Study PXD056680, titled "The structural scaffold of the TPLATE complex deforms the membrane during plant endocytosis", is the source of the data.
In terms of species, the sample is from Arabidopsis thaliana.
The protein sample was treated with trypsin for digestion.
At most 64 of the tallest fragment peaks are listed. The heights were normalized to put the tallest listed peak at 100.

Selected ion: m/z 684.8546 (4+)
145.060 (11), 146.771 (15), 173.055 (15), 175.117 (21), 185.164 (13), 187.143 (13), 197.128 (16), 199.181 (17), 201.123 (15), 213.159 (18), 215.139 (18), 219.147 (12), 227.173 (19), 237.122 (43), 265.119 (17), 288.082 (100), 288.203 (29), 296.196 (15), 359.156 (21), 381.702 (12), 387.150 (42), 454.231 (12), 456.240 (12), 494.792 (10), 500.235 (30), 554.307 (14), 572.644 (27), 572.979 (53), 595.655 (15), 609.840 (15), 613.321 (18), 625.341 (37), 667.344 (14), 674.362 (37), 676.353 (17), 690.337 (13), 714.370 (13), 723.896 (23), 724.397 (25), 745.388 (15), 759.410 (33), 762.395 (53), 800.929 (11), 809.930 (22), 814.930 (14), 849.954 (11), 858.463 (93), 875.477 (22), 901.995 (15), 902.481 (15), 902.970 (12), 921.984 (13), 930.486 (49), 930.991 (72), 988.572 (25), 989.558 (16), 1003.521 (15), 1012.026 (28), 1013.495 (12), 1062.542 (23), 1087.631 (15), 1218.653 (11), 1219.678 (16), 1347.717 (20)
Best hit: DGDVLLTYGSPTAVEMVILHAHELR
Match probability: 50%
Also possible: DGDVLLTYGSPTAVEMVLLHAHELR, 50%
Precursor neutral mass: 2735.389 Da
Marked peaks under the best match: 175.117 -> y1, 288.203 -> y2, 554.307 -> y4, 625.341 -> y5, 762.395 -> y6, 381.702 -> y6++, 875.477 -> y7, 988.572 -> y8, 494.792 -> y8++, 1087.631 -> y9, 609.840 -> y10++, 1347.717 -> y11, 674.362 -> y11++, 723.896 -> y12++, 759.410 -> y13++, 809.930 -> y14++, 858.463 -> y15++, 572.644 -> y15+++, 901.995 -> y16++, 930.486 -> y17++, 1012.026 -> y18++, 1062.542 -> y19++, 173.055 -> b2, 288.082 -> b3, 387.150 -> b4, 500.235 -> b5, 613.321 -> b6, 714.370 -> b7, 745.388 -> y6-NH3, 800.929 -> y14-H2O++, 849.954 -> y15-NH3++, 921.984 -> y17-NH3++, 1003.521 -> y18-NH3++, 145.060 -> a2, 359.156 -> a4, 185.164 -> VL-CO internal, 187.143 -> LT-CO internal, 197.128 -> LT-H2O internal, 199.181 -> LL-CO internal, 213.159 -> VL internal, 215.139 -> LT internal, 227.173 -> LL internal, 237.122 -> TY-CO internal, 265.119 -> TY internal, 572.979 -> y15+++ 13C, 724.397 -> y12++ 13C, 930.991 -> y17++ 13C